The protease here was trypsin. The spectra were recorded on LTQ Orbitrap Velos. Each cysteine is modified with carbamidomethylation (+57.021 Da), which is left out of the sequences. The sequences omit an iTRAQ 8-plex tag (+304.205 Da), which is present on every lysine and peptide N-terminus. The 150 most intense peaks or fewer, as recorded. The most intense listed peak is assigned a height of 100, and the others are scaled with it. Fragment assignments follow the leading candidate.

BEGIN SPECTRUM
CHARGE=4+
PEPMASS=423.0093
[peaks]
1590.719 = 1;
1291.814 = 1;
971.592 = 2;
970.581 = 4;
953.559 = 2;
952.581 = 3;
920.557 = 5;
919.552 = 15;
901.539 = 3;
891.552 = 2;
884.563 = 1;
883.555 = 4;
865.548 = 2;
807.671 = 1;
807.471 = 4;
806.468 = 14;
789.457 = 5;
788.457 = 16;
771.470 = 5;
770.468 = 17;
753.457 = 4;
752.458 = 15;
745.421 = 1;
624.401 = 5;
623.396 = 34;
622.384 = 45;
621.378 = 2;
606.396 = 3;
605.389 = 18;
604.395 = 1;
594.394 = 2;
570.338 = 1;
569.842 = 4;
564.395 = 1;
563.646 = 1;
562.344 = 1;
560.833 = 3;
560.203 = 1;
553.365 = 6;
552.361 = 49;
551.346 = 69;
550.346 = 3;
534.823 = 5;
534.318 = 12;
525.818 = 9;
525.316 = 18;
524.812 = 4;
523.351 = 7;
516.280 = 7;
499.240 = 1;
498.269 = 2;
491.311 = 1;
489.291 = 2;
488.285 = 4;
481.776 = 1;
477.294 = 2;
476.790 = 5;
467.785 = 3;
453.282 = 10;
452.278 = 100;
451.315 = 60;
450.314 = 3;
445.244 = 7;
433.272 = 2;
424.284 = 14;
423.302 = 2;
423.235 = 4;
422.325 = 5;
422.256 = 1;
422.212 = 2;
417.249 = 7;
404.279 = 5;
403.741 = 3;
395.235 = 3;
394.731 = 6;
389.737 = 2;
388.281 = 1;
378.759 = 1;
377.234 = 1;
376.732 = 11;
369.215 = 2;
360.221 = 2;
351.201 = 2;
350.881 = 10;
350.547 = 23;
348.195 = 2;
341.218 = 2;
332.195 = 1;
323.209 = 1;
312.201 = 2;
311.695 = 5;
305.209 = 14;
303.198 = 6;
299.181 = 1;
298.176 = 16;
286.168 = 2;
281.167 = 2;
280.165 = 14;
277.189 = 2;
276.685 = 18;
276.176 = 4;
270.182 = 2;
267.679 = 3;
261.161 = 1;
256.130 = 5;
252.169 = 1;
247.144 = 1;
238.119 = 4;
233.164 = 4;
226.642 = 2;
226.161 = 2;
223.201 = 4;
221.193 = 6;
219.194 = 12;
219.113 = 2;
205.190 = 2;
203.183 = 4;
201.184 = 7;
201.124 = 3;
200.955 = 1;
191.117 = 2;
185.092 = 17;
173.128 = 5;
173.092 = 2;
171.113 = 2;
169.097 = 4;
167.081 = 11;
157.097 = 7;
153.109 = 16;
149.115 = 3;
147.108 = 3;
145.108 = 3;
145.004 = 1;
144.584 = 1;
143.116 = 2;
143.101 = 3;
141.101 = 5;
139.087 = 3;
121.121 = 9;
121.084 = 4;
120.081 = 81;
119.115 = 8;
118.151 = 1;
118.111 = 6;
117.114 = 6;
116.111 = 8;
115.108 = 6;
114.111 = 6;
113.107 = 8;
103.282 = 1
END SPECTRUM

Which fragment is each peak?
y1 +K (451.315), y1²⁺ (226.161), y2 +T (552.361), y2²⁺ (276.685), y3 +A (623.396), y3²⁺ (312.201), y4 +F (770.468), y5 +L (883.555), y6 +S (970.581), y7²⁺ +P (534.318), y8²⁺ +A (569.842), b1 +F (452.278), b2 +V (551.346), b3 +A (622.384), b5 +PS (806.468), b6 +L (919.552), y2-H2O²⁺ (267.679), y3-H2O (605.389), y3-H2O²⁺ (303.198), y4-H2O (752.458), y4-H2O²⁺ (376.732), y5-H2O (865.548), y5-H2O²⁺ (433.272), y6-H2O (952.581), y6-NH3 (953.559), y6-H2O²⁺ (476.790), y7-H2O²⁺ (525.316), y8-H2O²⁺ (560.833), b5-H2O (788.457), b6-H2O (901.539), a2 (523.351), a3 (594.394), a6 (891.552), int. AP-CO (141.101), int. VA-CO (143.116), int. PS-CO (157.097), int. PS-H2O (167.081), int. AP (169.097), int. VA (171.113), int. AT (173.092), int. SL-CO (173.128), int. PS (185.092), int. FA-CO (191.117), int. SL (201.124), int. FA (219.113), int. APS-H2O (238.119), int. APS (256.130), int. PSL-H2O (280.165), int. PSL (298.176), int. LFA (332.195), int. PSLF (445.244), int. PSLFA (516.280), tag ion (305.209), tag reporter (113.107), tag reporter (114.111), tag reporter (115.108), tag reporter (116.111), tag reporter (117.114), tag reporter (118.111), tag reporter (119.115), tag reporter (121.121), y2²⁺ M+1 (277.189), int. PSL-H2O M+1 (281.167), int. PSL M+1 (299.181), y4-H2O²⁺ M+1 (377.234), b1 M+1 (453.282), y6-H2O²⁺ M+1 (477.294), y7-H2O²⁺ M+1 (525.818), y7²⁺ M+1 (534.823), y2 M+1 (553.365), y3-H2O M+1 (606.396), y3 M+1 (624.401), y4-H2O M+1 (753.457), y4 M+1 (771.470), b5-H2O M+1 (789.457), b5 M+1 (807.471), y5 M+1 (884.563), b6 M+1 (920.557), y6 M+1 (971.592)

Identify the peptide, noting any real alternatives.
FVAPSLFATK (99%)

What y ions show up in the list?
y1, y2, y3, y4, y5, y6, y7 and y8.